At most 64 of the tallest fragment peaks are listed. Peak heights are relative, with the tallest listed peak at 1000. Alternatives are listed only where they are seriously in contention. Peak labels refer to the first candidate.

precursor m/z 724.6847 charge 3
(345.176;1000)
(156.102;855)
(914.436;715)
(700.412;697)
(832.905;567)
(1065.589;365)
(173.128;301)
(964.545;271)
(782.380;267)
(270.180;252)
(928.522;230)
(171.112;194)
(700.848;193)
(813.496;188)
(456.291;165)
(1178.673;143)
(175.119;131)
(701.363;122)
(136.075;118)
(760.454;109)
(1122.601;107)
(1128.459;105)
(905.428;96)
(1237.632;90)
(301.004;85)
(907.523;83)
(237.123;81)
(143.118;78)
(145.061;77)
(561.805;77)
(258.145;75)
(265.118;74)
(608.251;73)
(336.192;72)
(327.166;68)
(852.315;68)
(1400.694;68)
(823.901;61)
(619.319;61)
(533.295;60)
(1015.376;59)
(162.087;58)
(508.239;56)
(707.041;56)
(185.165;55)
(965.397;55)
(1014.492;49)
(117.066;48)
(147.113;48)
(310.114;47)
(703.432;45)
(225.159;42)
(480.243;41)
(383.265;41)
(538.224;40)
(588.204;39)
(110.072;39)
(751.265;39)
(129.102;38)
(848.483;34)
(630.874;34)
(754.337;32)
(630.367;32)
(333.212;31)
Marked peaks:
m/z 175.119: y1
m/z 456.291: y4
m/z 700.412: y6
m/z 813.496: y7
m/z 928.522: y8
m/z 1065.589: y9
m/z 533.295: y9^2
m/z 1122.601: y10
m/z 561.805: y10^2
m/z 1237.632: y11
m/z 619.319: y11^2
m/z 1400.694: y12
m/z 700.848: y12^2
m/z 782.380: y13^2
m/z 832.905: y14^2
m/z 914.436: y15^2
m/z 1014.492: y16^2
m/z 145.061: b2
m/z 345.176: b3
m/z 508.239: b4
m/z 823.901: y14-18^2
m/z 905.428: y15-18^2
m/z 327.166: b3-18
m/z 754.337: b6-18
m/z 117.066: a2
m/z 480.243: a4
m/z 237.123: YT-28 internal
m/z 258.145: GK[Lactyl] internal
m/z 265.118: YT internal
m/z 310.114: DGH internal
m/z 110.072: H immonium
m/z 136.075: Y immonium
Top hit: SGK[Lactyl]YTYYDGHDLPFPAIR
Confidence: 0.90
PTMs: lactylation on K3 | Theoretical neutral mass: 2171.0324 Da | Mass error: -0.0 ppm | Intensity explained: 63% | Backbone bonds with an ion: 13 of 17 | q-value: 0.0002 | Protein match: Cytochrome c oxidase subunit 4 (LOC113204162, A0A6J1S1U7) | Protein positions: 45-62 | Observed mass: 2171.032 Da

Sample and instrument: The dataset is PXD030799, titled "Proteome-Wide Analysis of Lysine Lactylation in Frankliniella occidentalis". This one is from Frankliniella sp. BIOUG14947-G11. Recorded for this sample: material: whole insect; extract: anti-lactyllysine immunoaffinity enrichment. Enzymatic digestion was performed using trypsin. The mass spectrometer used was Q Exactive HF, with HCD as the fragmentation method.